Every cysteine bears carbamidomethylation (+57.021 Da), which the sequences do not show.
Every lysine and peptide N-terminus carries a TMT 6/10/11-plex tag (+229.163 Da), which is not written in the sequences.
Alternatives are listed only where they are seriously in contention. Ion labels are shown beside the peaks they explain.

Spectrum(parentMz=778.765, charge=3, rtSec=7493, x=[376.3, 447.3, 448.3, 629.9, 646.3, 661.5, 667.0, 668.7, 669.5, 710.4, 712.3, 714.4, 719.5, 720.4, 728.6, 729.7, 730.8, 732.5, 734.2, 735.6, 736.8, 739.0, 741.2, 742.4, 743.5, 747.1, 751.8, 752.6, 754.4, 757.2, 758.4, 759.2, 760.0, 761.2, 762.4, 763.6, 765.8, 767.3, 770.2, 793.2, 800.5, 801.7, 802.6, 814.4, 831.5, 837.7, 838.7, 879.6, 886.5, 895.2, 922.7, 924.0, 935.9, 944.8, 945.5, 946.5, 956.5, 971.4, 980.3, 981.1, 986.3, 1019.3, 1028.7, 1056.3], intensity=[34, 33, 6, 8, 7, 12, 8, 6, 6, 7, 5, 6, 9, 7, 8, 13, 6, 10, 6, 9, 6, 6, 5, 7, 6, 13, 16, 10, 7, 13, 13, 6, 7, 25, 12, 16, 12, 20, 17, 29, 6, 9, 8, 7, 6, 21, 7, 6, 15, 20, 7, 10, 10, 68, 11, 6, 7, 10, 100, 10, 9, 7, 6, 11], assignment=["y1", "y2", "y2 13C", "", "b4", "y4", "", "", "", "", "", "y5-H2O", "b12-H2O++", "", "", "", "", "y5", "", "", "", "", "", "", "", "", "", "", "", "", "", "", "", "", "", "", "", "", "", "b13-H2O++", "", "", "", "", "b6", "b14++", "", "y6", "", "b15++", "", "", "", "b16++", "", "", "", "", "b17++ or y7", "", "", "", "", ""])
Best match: GVIFGQTSSTFTFADVAK
Reliability: very high
Alternatives: none found
Mods: only the fixed ones
Chemical formula: C102[13C]8H170N22[15N]2O31
Backbone bonds with an ion: 8 of 17
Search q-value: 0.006
Observed mass: 2333.273 Da
Order taken from the database: G1-F4, G5-Q6, T7-T12

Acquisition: The sample comes from Homo sapiens. Recorded for this sample: fraction: 5. Digestion of the proteins employed trypsin. MS instrument: Orbitrap Fusion Lumos | fragmentation: CID. The fragment scans are low resolution (about ±0.5 m/z).